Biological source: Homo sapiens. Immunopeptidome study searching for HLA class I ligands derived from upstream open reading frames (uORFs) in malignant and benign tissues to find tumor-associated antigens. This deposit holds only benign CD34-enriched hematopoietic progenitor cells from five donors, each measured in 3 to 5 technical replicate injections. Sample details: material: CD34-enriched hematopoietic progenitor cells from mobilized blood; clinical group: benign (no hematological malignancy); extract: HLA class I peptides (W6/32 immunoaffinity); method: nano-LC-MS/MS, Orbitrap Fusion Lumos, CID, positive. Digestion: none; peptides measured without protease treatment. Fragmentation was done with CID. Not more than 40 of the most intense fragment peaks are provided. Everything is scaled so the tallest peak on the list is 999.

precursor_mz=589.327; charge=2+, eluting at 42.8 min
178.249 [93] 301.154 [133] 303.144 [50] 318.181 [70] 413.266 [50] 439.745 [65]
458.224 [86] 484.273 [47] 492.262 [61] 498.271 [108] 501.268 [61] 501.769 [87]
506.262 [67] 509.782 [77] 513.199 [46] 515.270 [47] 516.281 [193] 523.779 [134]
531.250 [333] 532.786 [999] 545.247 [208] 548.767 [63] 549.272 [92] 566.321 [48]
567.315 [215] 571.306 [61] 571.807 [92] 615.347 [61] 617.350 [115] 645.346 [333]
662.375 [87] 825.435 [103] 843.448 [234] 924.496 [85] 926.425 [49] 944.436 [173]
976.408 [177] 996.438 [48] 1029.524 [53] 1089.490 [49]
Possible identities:
1. YRRSVPTWL (prob. 99%)
Theoretical neutral mass: 1176.6404 Da
From protein: Small ribosomal subunit protein uS15 (RPS13, P62277)
Precursor neutral mass: 1176.639 Da
Marked peaks:
318.181	y2
516.281	y4
615.347	y5
662.375	b5
523.779	b8++
498.271	y4-H2O
303.144	b2-NH3
645.346	b5-NH3
843.448	b7-NH3
1029.524	b8-NH3
515.270	b8-NH3++